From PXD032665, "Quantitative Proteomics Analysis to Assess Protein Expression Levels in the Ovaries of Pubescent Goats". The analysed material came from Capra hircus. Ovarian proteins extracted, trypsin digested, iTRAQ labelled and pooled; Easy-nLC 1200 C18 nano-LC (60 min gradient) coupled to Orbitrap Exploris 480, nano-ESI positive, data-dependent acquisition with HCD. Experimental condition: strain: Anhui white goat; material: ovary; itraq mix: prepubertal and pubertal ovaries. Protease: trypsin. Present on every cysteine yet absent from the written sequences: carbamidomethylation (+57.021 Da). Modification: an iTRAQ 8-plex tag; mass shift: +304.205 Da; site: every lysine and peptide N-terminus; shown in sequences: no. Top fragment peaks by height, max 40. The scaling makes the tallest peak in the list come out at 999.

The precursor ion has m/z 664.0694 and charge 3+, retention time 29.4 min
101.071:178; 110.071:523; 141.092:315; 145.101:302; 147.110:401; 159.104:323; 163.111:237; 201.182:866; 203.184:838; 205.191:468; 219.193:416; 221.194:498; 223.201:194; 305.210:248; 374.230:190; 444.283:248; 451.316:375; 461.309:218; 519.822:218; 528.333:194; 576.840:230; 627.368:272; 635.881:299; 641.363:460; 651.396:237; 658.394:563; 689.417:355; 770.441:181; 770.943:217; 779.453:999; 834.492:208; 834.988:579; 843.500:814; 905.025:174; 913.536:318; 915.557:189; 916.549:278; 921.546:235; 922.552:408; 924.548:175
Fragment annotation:
- y1, 451.316
- y8^2, 651.396
- b1, 461.309
- b3, 689.417
- b6^2, 528.333
- b10^2, 770.441
- b6-NH3^2, 519.822
- b7-NH3^2, 576.840
- b8-NH3^2, 641.363
- parent-NH3^3, 658.394
- imm Q, 101.071
- cleaved tag, 305.210
- b10^2 13C, 770.943
Sequences that fit: {"RVEPLRNELQK": "90%"}
Mods: only the fixed ones
Calculated monoisotopic mass: 1989.1945 Da
Bonds covered: 4 of 10
Neutral mass: 1989.186 Da
Residues the ladder does not order: V2-E3, P4-R6, N7-Q10